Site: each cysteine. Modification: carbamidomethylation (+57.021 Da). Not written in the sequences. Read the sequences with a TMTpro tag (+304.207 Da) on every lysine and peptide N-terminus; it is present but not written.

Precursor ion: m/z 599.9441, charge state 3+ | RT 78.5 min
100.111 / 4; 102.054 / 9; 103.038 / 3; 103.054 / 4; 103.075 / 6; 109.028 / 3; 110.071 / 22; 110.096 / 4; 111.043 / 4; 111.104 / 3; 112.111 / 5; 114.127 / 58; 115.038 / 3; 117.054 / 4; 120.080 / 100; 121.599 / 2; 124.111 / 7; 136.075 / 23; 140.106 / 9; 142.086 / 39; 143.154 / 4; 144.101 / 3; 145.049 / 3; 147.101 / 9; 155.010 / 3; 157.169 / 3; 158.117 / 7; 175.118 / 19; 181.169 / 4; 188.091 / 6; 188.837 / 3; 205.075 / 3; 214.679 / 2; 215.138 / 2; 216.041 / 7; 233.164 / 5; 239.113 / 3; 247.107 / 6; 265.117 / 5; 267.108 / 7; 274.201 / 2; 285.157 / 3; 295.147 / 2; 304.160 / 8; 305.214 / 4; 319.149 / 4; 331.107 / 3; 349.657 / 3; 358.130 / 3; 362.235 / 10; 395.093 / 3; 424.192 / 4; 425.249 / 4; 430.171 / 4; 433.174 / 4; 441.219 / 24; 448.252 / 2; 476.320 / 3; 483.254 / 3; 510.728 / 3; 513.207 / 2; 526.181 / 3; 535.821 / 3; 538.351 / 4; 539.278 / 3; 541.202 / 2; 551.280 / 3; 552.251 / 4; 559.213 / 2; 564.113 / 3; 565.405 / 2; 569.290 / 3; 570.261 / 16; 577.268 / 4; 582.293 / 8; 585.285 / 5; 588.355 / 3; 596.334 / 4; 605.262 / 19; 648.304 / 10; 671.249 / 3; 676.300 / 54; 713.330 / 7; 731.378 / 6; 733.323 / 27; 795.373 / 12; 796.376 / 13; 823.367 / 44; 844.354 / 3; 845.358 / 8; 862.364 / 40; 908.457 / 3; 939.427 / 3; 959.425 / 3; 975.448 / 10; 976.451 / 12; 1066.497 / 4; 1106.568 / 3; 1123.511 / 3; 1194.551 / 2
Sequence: GY(ph)AFIEYEHER 0.99
Modified residues: phosphorylation on Y2 | Calculated mass: 1796.8096 Da | Matched intensity: 56% | Protein's organism: Homo sapiens | Observed mass: 1796.810 Da | Order taken from the database: none
Ion assignments: imm(E) = 102.054 | imm(H) = 110.071 | imm(F) = 120.080 | imm(Y) = 136.075 | y1 = 175.118 | imm(Y(ph)) = 216.041 | int EH-CO = 239.113 | int EH = 267.108 | y2 = 304.160 | whole tag = 305.214 | b1 = 362.235 | y3-NH3 = 424.192 | int YEH = 430.171 | y3 = 441.219 | y4-H2O = 552.251 | int EYEH = 559.213 | y4 = 570.261 | a2 = 577.268 | b2 = 605.262 | a3 = 648.304 | b3 = 676.300 | y5 = 733.323 | a4 = 795.373 | b4 = 823.367 | y6-H2O = 844.354 | y6 = 862.364 | y7 = 975.448

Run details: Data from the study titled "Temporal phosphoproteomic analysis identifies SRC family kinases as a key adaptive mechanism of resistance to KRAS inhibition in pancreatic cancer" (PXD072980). The sample is from Homo sapiens. Experimental condition: strain: SW1990; material: pancreatic cancer cells. Protease: trypsin. Mass spectrometer Orbitrap Exploris 480, fragmentation HCD.